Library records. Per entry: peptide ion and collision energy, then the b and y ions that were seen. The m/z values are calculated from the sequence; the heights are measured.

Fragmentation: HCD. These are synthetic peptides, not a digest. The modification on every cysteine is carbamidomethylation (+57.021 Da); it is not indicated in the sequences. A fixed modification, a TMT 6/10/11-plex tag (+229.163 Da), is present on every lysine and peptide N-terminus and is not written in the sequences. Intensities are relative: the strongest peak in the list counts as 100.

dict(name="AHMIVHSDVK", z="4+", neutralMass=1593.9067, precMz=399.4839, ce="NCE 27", ions={219.637: (13, "b2 2+"), 285.157: (5, "b3 2+"), 301.207: (5, "b1"), 306.844: (8, "b6 3+"), 335.855: (3, "b7 3+"), 341.699: (8, "b4 2+"), 374.197: (37, "b8 3+"), 376.276: (100, "y1"), 391.233: (5, "b5 2+"), 407.735: (11, "y5 2+"), 438.266: (24, "b2"), 457.269: (5, "y6 2+"), 459.763: (5, "b6 2+"), 475.344: (16, "y2"), 513.811: (5, "y7 2+"), 560.792: (8, "b8 2+"), 569.307: (5, "b3"), 579.331: (5, "y8 2+"), 590.371: (8, "y3"), 677.403: (5, "y4"), 682.391: (3, "b4"), 781.459: (5, "b5")})

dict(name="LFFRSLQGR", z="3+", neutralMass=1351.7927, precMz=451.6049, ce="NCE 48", ions={175.119: (46, "y1"), 232.140: (23, "y2"), 343.254: (100, "b1"), 358.712: (2, "y6 2+"), 360.199: (29, "y3"), 397.250: (20, "b4 2+"), 432.246: (5, "y7 2+"), 440.766: (6, "b5 2+"), 473.283: (17, "y4"), 490.323: (61, "b2"), 497.308: (1, "b6 2+"), 505.780: (6, "y8 2+"), 560.315: (38, "y5"), 637.391: (10, "b3")})

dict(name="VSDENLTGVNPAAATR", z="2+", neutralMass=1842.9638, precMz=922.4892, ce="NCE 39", ions={175.119: (50, "y1"), 276.167: (9, "y2"), 329.239: (63, "b1"), 347.204: (9, "y3"), 416.271: (26, "b2"), 418.241: (9, "y4"), 531.298: (100, "b3"), 586.331: (47, "y6"), 660.340: (30, "b4"), 700.374: (18, "y7"), 774.383: (45, "b5"), 856.464: (29, "y9"), 887.467: (22, "b6"), 957.511: (27, "y10"), 988.515: (14, "b7"), 1045.536: (26, "b8"), 1070.595: (17, "y11"), 1144.605: (19, "b9"), 1184.638: (18, "y12"), 1258.648: (15, "b10"), 1313.681: (34, "y13"), 1428.708: (9, "y14"), 1515.740: (20, "y15"), 1669.859: (8, "b15")})

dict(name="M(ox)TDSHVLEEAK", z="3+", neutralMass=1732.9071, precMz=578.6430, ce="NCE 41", ions={376.276: (53, "y1"), 409.189: (67, "b5 2+"), 447.313: (61, "y2"), 458.723: (13, "b6 2+"), 478.253: (1, "b2"), 515.265: (1, "b7 2+"), 576.355: (56, "y3"), 593.280: (51, "b3"), 680.312: (100, "b4"), 705.398: (80, "y4"), 817.371: (21, "b5"), 818.482: (91, "y5"), 917.551: (17, "y6")})

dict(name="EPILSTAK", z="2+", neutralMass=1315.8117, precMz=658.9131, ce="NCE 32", ions={359.213: (100, "b1"), 376.276: (28, "y1"), 447.313: (11, "y2"), 456.266: (6, "b2"), 479.810: (7, "y7 2+"), 548.361: (11, "y3"), 569.350: (14, "b3"), 635.393: (31, "y4"), 682.434: (15, "b4"), 748.477: (24, "y5"), 769.466: (6, "b5"), 861.561: (5, "y6"), 870.513: (5, "b6"), 941.551: (6, "b7"), 958.613: (91, "y7")})

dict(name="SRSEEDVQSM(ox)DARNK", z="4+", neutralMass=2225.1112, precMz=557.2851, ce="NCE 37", ions={237.155: (2, "b2 2+"), 323.714: (1, "y3 2+"), 345.193: (3, "b4 2+"), 359.232: (100, "y4 2+"), 376.276: (4, "y1"), 409.714: (4, "b5 2+"), 416.746: (2, "y5 2+"), 467.227: (32, "b6 2+"), 490.319: (7, "y2"), 516.762: (5, "b7 2+"), 533.779: (3, "y7 2+"), 560.335: (2, "b3"), 580.791: (11, "b8 2+"), 597.809: (2, "y8 2+"), 624.307: (6, "b9 2+"), 647.343: (3, "y9 2+"), 755.338: (9, "b11 2+"), 769.378: (1, "y11 2+"), 933.448: (3, "b6"), 1032.516: (2, "b7"), 1160.574: (1, "b8")})

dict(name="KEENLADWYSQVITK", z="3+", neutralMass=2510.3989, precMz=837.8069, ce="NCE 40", ions={294.218: (2, "b1 2+"), 358.739: (4, "b2 2+"), 376.276: (22, "y1"), 423.260: (9, "b3 2+"), 477.323: (37, "y2"), 480.282: (28, "b4 2+"), 536.824: (15, "b5 2+"), 572.342: (12, "b6 2+"), 587.428: (5, "b1"), 590.407: (27, "y3"), 629.856: (100, "b7 2+"), 689.476: (13, "y4"), 716.471: (4, "b2"), 722.895: (8, "b8 2+"), 804.427: (3, "b9 2+"), 817.534: (5, "y5"), 845.513: (3, "b3"), 847.943: (2, "b10 2+"), 904.567: (9, "y6"), 959.556: (9, "b4"), 1067.630: (2, "y7"), 1072.640: (3, "b5"), 1143.677: (2, "b6"), 1258.704: (15, "b7"), 1444.784: (1, "b8")})

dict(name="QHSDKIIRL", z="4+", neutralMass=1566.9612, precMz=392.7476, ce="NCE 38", ions={132.102: (3, "y1"), 248.147: (19, "b2 2+"), 288.203: (18, "y2"), 291.664: (9, "b3 2+"), 349.177: (12, "b4 2+"), 352.206: (8, "b5 3+"), 358.229: (100, "b1"), 389.901: (3, "b6 3+"), 401.287: (24, "y3"), 427.596: (5, "b7 3+"), 436.318: (28, "y5 2+"), 493.832: (20, "y6 2+"), 495.288: (12, "b2"), 514.371: (11, "y4"), 527.806: (3, "b5 2+"), 537.348: (39, "y7 2+"), 605.877: (4, "y8 2+"), 697.347: (4, "b4")})

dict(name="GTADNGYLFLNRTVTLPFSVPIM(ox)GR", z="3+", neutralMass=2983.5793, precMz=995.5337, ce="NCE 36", ions={175.119: (33, "y1"), 287.192: (17, "b1"), 388.239: (17, "b2"), 574.303: (100, "b4"), 745.368: (33, "b6"), 776.409: (33, "b12 2+"), 876.468: (17, "b14 2+"), 908.431: (50, "b7"), 926.991: (50, "b15 2+"), 983.533: (100, "b16 2+"), 1019.534: (33, "y9"), 1021.515: (67, "b8"), 1105.594: (33, "b18 2+"), 1149.110: (100, "b19 2+"), 1168.584: (50, "b9"), 1198.644: (67, "b20 2+"), 1206.149: (17, "y21 2+"), 1281.668: (17, "b10")})

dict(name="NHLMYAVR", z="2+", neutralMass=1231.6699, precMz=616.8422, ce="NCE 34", ions={175.119: (100, "y1"), 344.213: (39, "b1"), 345.224: (6, "y3"), 363.202: (35, "b4 2+"), 444.734: (53, "b5 2+"), 445.239: (23, "y7 2+"), 480.252: (51, "b6 2+"), 481.272: (42, "b2"), 508.288: (11, "y4"), 594.356: (35, "b3"), 639.328: (23, "y5"), 725.397: (36, "b4"), 752.412: (24, "y6"), 888.460: (21, "b5"), 889.471: (42, "y7"), 959.497: (34, "b6"), 1058.565: (25, "b7")})

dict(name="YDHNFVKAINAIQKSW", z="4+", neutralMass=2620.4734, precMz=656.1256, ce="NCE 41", ions={205.097: (7, "y1"), 292.129: (7, "y2"), 323.163: (38, "b3 2+"), 380.185: (100, "b4 2+"), 393.234: (4, "b1"), 453.719: (35, "b5 2+"), 454.924: (44, "b7 3+"), 478.603: (36, "b8 3+"), 503.253: (5, "b6 2+"), 508.260: (47, "b2"), 516.298: (4, "b9 3+"), 554.312: (12, "b10 3+"), 577.991: (5, "b11 3+"), 645.319: (24, "b3"), 649.387: (25, "y3"), 681.882: (13, "b7 2+"), 717.401: (11, "b8 2+"), 773.943: (4, "b9 2+"), 777.446: (27, "y4"), 808.998: (3, "y10 2+"), 830.964: (13, "b10 2+"), 866.483: (5, "b11 2+"), 890.530: (6, "y5"), 906.431: (2, "b5"), 932.066: (1, "y12 2+"), 961.567: (2, "y6"), 1005.499: (1, "b6"), 1075.610: (3, "y7")})

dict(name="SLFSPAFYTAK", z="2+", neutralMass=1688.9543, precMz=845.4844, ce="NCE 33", ions={317.202: (38, "b1"), 376.276: (43, "y1"), 430.286: (53, "b2"), 447.313: (26, "y2"), 513.795: (5, "y7 2+"), 548.361: (35, "y3"), 577.355: (71, "b3"), 664.387: (92, "b4"), 711.424: (31, "y4"), 832.477: (24, "b6"), 858.492: (22, "y5"), 929.529: (12, "y6"), 979.545: (26, "b7"), 1026.582: (100, "y7"), 1113.614: (54, "y8"), 1142.608: (17, "b8"), 1243.656: (11, "b9"), 1260.683: (32, "y9"), 1314.693: (9, "b10"), 1373.767: (13, "y10")})